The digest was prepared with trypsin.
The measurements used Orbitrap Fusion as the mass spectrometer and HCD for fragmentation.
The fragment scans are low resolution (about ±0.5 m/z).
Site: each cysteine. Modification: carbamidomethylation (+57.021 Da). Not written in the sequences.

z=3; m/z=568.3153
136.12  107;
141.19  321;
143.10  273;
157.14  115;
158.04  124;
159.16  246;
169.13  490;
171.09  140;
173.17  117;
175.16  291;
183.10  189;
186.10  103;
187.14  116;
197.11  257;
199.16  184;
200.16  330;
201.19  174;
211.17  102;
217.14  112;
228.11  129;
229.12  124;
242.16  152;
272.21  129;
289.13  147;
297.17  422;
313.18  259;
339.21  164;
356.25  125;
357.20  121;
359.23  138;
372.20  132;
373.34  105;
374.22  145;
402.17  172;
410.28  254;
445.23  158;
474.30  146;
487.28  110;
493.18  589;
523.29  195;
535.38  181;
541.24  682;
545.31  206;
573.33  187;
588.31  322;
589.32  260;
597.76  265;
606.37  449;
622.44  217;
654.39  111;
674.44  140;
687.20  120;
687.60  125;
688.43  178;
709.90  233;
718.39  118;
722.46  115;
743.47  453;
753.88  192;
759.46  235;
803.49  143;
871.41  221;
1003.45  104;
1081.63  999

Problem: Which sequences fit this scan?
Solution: VPAQLLPLQHLACSR (0.99)

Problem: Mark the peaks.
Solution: 157.14 y1-H2O, 169.13 a2, 175.16 y1, 197.11 b2, 372.20 y6++, 493.18 y4, 541.24 y9++, 588.31 y5-H2O, 597.76 y10++, 606.37 y5, 622.44 b6, 654.39 y11++, 718.39 y12++, 743.47 y6, 753.88 y13++, 871.41 y7, 1081.63 y9

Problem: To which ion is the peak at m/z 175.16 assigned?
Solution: The peak at m/z 175.16 belongs to y1, i.e. the last residue (R), charge 1+.

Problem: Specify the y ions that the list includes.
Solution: y1, y4, y5, y6, y7, y9, y10, y11, y12 and y13.

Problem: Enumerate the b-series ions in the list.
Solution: b2 and b6.